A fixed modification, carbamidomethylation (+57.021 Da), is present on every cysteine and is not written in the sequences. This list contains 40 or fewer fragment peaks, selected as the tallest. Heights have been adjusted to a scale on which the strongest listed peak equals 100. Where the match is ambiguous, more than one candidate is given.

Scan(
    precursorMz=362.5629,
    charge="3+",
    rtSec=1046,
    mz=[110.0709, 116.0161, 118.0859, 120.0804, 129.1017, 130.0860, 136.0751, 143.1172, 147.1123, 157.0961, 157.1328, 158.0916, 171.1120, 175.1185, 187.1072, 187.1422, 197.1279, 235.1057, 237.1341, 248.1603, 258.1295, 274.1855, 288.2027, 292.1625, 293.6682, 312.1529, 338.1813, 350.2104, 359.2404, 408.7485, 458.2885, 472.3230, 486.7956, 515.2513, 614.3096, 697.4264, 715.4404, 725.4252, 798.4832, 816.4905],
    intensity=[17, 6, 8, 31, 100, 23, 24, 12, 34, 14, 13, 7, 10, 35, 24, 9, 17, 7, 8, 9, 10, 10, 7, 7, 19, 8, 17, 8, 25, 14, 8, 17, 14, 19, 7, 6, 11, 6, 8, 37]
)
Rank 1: LGVTTRPLTK (0.90)
Modifications: none
Elemental formula: C48H88N14O14
Intensity explained: 44%
Backbone bonds with an ion: 8 of 9
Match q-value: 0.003
Order not fixed by the main ion series: T5-R6
Marked peaks:
y(1)-H2O 129.1017
y(1)-NH3 130.0860
a(2) 143.1172
y(1) 147.1123
b(2) 171.1120
y(2) 248.1603
y(7)²⁺ 408.7485
y(4) 458.2885
y(9)²⁺ 486.7956
y(6)-H2O 697.4264
y(6) 715.4404
b(7) 725.4252
y(7)-H2O 798.4832
y(7) 816.4905

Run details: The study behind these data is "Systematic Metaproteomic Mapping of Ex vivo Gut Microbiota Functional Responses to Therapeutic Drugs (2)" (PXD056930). Experimental condition: organism: human gut metagenome; material: feces (ex vivo cultured gut microbiota). Proteolysis: trypsin. Data were collected with HCD fragmentation on Orbitrap Exploris 480.